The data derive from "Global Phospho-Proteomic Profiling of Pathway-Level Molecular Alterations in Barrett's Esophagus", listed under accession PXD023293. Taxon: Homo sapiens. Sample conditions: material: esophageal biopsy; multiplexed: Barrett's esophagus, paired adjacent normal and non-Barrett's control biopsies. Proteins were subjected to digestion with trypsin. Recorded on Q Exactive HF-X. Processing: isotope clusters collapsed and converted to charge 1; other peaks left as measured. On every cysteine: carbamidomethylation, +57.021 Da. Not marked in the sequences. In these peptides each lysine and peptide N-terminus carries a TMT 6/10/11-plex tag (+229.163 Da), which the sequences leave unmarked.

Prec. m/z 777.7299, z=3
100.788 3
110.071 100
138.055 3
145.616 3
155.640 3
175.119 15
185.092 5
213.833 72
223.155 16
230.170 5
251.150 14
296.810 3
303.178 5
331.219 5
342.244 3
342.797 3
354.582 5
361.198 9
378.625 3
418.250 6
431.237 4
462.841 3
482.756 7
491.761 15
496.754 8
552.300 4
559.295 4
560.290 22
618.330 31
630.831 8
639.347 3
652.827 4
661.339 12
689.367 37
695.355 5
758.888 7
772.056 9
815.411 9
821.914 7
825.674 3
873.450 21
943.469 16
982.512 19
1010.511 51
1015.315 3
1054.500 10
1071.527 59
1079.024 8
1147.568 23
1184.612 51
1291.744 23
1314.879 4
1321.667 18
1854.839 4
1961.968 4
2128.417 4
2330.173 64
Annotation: 175.119 -> y1 +R; 303.178 -> y2 +Q; 431.237 -> y3 +Q; 559.295 -> y4 +Q; 815.411 -> y6 +QQ; 943.469 -> y7 +Q; 1071.527 -> y8 +Q; 1184.612 -> y9 +L; 1321.667 -> y10 +H; 661.339 -> y10 2+; 821.914 -> y13 2+ +PSH; 331.219 -> b1 +T; 418.250 -> b2 +S; 618.330 -> b4 +AE; 689.367 -> b5 +A; 873.450 -> b7 +PS; 1010.511 -> b8 +H; 1147.568 -> b9 +H; 630.831 -> b10 2+ +L; 758.888 -> b12 2+ +QQ; 1054.500 -> y8-NH3; 652.827 -> y10-NH3 2+; 496.754 -> b8-H2O 2+; 982.512 -> a8; 772.056 -> precursor-NH3 3+; 185.092 -> PS internal; 223.155 -> HL-CO internal; 251.150 -> HL internal; 110.071 -> imm. H; 230.170 -> tag ion
Top hit: TSAEAPSHHLQQQQQQQR
Estimated confidence: 99%
Molecular formula: C93[13C]4H156N33[15N]O33; Share of listed intensity explained: 67%; Bond coverage: 14 of 17; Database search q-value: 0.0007; Protein match: TBC1 domain family member 5 (TBC1D5, Q92609); Measured neutral mass: 2330.168 Da; Order not shown by the fragments: A3-E4, P6-S7